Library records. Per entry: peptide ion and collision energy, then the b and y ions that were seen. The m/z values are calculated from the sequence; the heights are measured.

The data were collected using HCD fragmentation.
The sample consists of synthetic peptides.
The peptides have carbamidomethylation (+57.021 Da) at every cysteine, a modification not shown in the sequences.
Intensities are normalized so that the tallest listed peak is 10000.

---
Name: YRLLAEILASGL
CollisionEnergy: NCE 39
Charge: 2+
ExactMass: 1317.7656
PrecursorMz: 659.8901
mass: [746.420, 859.504, 189.123, 132.102, 972.588, 276.155, 1043.625, 617.377, 373.713, 546.340, 320.172, 430.255, 1187.678, 347.193, 433.256, 1130.657]
i: [10000, 7402, 4600, 3301, 2600, 1700, 1200, 1000, 500, 500, 400, 400, 400, 300, 300, 300]
ion: ["b6", "b7", "y2", "y1", "b8", "y3", "b9", "b5", "b6^2", "b4", "b2", "b7^2", "b11", "y4", "b3", "b10"]

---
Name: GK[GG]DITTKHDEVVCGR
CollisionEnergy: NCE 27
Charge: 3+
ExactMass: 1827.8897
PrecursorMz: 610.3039
mass: [765.372, 651.317, 707.859, 486.222, 834.377, 719.350, 300.167, 971.436, 620.302, 491.239, 555.781, 590.308, 600.793, 415.194, 550.269, 669.836, 528.278, 175.119, 392.171, 629.325, 498.267]
i: [10000, 2900, 2600, 1899, 1899, 1500, 1300, 1300, 1200, 1100, 1000, 1000, 1000, 900, 700, 600, 500, 400, 400, 300, 200]
ion: ["y13^2", "y11^2", "y12^2", "y8^2", "y7", "y6", "b2", "y8", "b10^2", "y4", "b9^2", "y5", "y10^2", "b3", "y9^2", "b11^2", "b4", "y1", "y3", "b5", "b8^2"]

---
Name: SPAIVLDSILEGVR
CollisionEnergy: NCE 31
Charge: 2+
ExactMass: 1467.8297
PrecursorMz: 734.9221
mass: [256.129, 1100.631, 1001.563, 888.479, 369.213, 468.282, 773.452, 185.092, 1213.715, 331.209, 1284.752, 573.336, 175.119, 460.251, 686.420, 581.366, 691.406, 696.393, 274.187]
i: [10000, 9199, 8101, 5601, 5298, 3201, 3201, 2300, 1700, 1300, 1300, 1200, 1100, 700, 600, 500, 500, 400, 100]
ion: ["b3", "y10", "y9", "y8", "b4", "b5", "y7", "b2", "y11", "y3", "y12", "y5", "y1", "y4", "y6", "b6", "y13^2", "b7", "y2"]

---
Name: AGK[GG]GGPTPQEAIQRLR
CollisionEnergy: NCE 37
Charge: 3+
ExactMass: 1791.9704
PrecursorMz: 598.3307
mass: [711.894, 683.383, 654.873, 555.823, 371.204, 175.119, 1110.638, 288.203, 378.746, 428.225, 606.346, 756.484, 832.963, 129.066, 485.247]
i: [10000, 2800, 1899, 1700, 1400, 800, 500, 300, 300, 200, 200, 200, 200, 100, 100]
ion: ["y13^2", "y12^2", "y11^2", "y9^2", "b3", "y1", "y9", "y2", "y6^2", "b4", "y10^2", "y6", "y14^2", "b2", "b5"]

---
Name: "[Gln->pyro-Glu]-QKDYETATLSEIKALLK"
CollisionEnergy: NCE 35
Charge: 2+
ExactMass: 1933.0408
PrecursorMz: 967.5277
mass: [355.161, 240.134, 518.225, 260.197, 444.318, 901.572, 1287.788, 1115.703, 1186.741, 147.113, 572.413, 647.267, 373.281, 1014.656, 685.497, 1416.831, 819.352, 748.315, 781.391, 1249.558, 1362.642]
i: [10000, 5498, 4900, 4500, 4399, 3999, 3899, 3601, 3401, 3301, 3301, 3301, 2500, 2300, 1899, 1600, 1500, 1400, 700, 700, 500]
ion: ["b3", "b2", "b4", "y2", "y4", "y8", "y12", "y10", "y11", "y1", "y5", "b5", "y3", "y9", "y6", "y13", "b7", "b6", "b14^2", "b11", "b12"]

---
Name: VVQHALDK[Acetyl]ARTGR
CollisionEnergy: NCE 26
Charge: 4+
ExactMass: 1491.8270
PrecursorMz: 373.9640
mass: [515.294, 583.823, 389.551, 465.260, 479.775, 365.720, 423.233, 432.237, 199.144, 647.852, 175.119, 333.188, 232.140, 464.262, 535.299, 730.432]
i: [10000, 8799, 6401, 4299, 3899, 2500, 2200, 600, 500, 500, 200, 200, 100, 100, 100, 100]
ion: ["y9^2", "y10^2", "y10^3", "y12^3", "y8^2", "y6^2", "y7^2", "y11^3", "b2", "y11^2", "y1", "y3", "y2", "b4", "b5", "y6"]

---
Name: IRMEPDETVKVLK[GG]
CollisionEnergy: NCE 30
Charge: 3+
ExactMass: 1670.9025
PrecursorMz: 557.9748
mass: [530.276, 742.355, 649.842, 706.384, 871.398, 261.156, 1071.514, 436.203, 972.445, 601.403, 700.472, 374.240, 486.726, 371.681, 201.120, 314.168, 801.519, 270.192, 600.308, 1199.609, 265.641]
i: [10000, 8501, 7300, 6401, 5400, 4900, 3601, 2400, 2400, 2300, 1899, 1801, 1700, 1300, 1200, 1100, 1100, 800, 600, 600, 500]
ion: ["b4", "b6", "b11^2", "b12^2", "b7", "y1", "b9", "b7^2", "b8", "y4", "y5", "y2", "b8^2", "b6^2", "b3^2", "b5^2", "y6", "b2", "b10^2", "b10", "b4^2"]

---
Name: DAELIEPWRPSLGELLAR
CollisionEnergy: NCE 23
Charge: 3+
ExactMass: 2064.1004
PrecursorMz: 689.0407
mass: [762.420, 818.962, 697.899, 316.114, 429.198, 875.504, 542.282, 187.071, 940.025, 671.325, 955.557, 556.333, 478.282, 555.783, 649.372, 658.388]
i: [10000, 8999, 7598, 4600, 4099, 3899, 1899, 1700, 1400, 1100, 500, 300, 200, 200, 200, 200]
ion: ["y13^2", "y14^2", "y12^2", "b3", "b4", "y15^2", "b5", "b2", "y16^2", "b6", "y9", "y10^2", "y9^2", "b9^2", "y11^2", "y6"]

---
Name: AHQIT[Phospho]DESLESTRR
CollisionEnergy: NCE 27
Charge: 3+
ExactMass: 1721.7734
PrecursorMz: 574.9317
mass: [209.103, 489.254, 337.162, 546.768, 693.817, 757.846, 424.733, 175.119, 450.246, 260.154, 637.275, 746.287, 324.675, 381.217, 774.838]
i: [10000, 3201, 2700, 2400, 1200, 1100, 1000, 800, 600, 500, 400, 400, 200, 200, 200]
ion: ["b2", "y8^2", "b3", "y9^2", "y11^2", "y12^2", "y7^2", "y1", "b4", "y4^2", "y10^2", "b6", "y5^2", "y6^2", "b13^2"]

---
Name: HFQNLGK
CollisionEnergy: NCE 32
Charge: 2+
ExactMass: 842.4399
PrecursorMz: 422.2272
mass: [527.236, 204.134, 706.388, 285.135, 147.113, 640.320, 317.218, 431.261, 697.342, 413.193, 559.320]
i: [10000, 9399, 7500, 6899, 6299, 2700, 2500, 2100, 2000, 1100, 800]
ion: ["b4", "y2", "y6", "b2", "y1", "b5", "y3", "y4", "b6", "b3", "y5"]

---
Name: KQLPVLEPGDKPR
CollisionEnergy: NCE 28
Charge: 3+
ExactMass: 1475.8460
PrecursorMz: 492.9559
mass: [335.188, 669.368, 566.366, 554.311, 679.450, 808.493, 610.854, 370.245, 572.315, 515.294, 798.410, 400.267, 674.883, 272.172, 911.495, 399.709, 467.298, 1107.616, 175.119, 200.637, 340.229, 456.251, 257.161, 286.661, 404.750]
i: [10000, 6299, 2800, 2600, 2300, 1899, 1500, 1000, 1000, 700, 700, 600, 600, 400, 400, 300, 300, 300, 200, 200, 200, 200, 100, 100, 100]
ion: ["y6^2", "y6", "b5", "y10^2", "b6", "b7", "y11^2", "b3", "y5", "y4", "y7", "y3", "y12^2", "y2", "y8", "y7^2", "b4", "y10", "y1", "y3^2", "b6^2", "y8^2", "b2", "y5^2", "b7^2"]

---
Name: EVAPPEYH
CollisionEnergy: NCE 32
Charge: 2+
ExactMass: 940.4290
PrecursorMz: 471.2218
mass: [642.288, 545.235, 321.648, 319.140, 156.077, 229.118, 713.325, 273.121, 448.183, 300.155, 357.166]
i: [10000, 9302, 9199, 3799, 2800, 2600, 2100, 500, 500, 200, 200]
ion: ["y5", "y4", "y5^2", "y2", "y1", "b2", "y6", "y4^2", "y3", "b3", "y6^2"]

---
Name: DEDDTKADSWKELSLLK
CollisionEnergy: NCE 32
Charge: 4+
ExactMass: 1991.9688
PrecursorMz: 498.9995
mass: [147.113, 583.640, 645.359, 245.077, 702.440, 506.956, 260.197, 552.327, 460.313, 573.397, 609.840, 830.535, 709.406, 545.298, 373.281, 415.771, 508.811, 759.930, 360.104, 475.131, 187.144, 576.178]
i: [10000, 7676, 6665, 5962, 5859, 5151, 4243, 3635, 3333, 2524, 2323, 2323, 1919, 1818, 1414, 1414, 1313, 1313, 1010, 505, 404, 404]
ion: ["y1", "y15^3", "y11^2", "b2", "y6", "y13^3", "y2", "y9^2", "y4", "y5", "y10^2", "y7", "y12^2", "y14^3", "y3", "y7^2", "y8^2", "y13^2", "b3", "b4", "y3^2", "b5"]